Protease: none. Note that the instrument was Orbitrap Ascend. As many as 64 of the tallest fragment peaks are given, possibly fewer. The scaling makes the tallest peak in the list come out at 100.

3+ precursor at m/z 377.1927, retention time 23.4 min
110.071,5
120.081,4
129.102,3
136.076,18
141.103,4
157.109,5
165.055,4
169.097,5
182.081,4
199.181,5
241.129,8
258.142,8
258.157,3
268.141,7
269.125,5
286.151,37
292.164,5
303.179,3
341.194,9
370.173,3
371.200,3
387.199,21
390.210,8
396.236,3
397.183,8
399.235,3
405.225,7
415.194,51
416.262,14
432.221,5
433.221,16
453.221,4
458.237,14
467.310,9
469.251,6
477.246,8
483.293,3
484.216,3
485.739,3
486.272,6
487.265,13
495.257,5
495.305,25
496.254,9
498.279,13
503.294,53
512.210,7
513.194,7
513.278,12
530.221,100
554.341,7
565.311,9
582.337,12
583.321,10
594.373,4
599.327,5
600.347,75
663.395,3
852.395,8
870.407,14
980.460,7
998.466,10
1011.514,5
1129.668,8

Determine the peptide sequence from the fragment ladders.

Precursor m/z 377.1927, charge 3+, neutral mass 1128.556 Da.

y series, C-terminal residue first, counted from water plus a proton (19.018):
y(n) 416.262: +397.244 = an unread stretch
y(n) 503.294: +87.032 = S
y(n) 600.347: +97.053 = P
End of the y ladder to MH+: 529.22 = an unread stretch

b fragments, read from the N-terminus, starting with one proton (1.007):
b2 286.151: +285.144 = a gap that could be E + R, or V + W
b3 415.194: +129.043 = E
b4 530.221: +115.027 = D
b(n) 870.407: +340.186 = an unread stretch
b(n) 998.466: +128.059 = Q
How far from the last b ion to MH+ minus water? 113.09 = L/I

b 870.407 plus y 416.262 differs from the neutral mass plus two protons by 156.10 = R

These singly charged ions give only part of the sequence: [gap 285.144]EDPSRQL. Any L could be I.

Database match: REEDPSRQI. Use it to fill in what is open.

RE weighs 285.144, for the gap of 285.144.
Peptide mass: 1128.552 Da (calculated).

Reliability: secure, 99%
Interpreted peaks: {"y3": 416.26, "y4": 503.29, "y5": 600.35, "b2": 286.15, "b3": 415.19, "b4": 530.22, "b7": 870.41, "b8": 998.47, "y3-17": 399.24, "y4-17": 486.27, "y5-18": 582.34, "y5-17": 583.32, "y5-17(2+)": 292.16, "b2-18": 268.14, "b2-17": 269.13, "b3-18": 397.18, "b4-18": 512.21, "b4-17": 513.19, "b7-18": 852.40, "b8-18": 980.46, "a2": 258.16, "a3": 387.20, "int(PSR)": 341.19, "int(PSRQ)": 469.25}
Probable second peptide in the scan: REFPTHRSV (3+), giving b3 433.22, y4 498.28, y5 599.33, b8 1011.51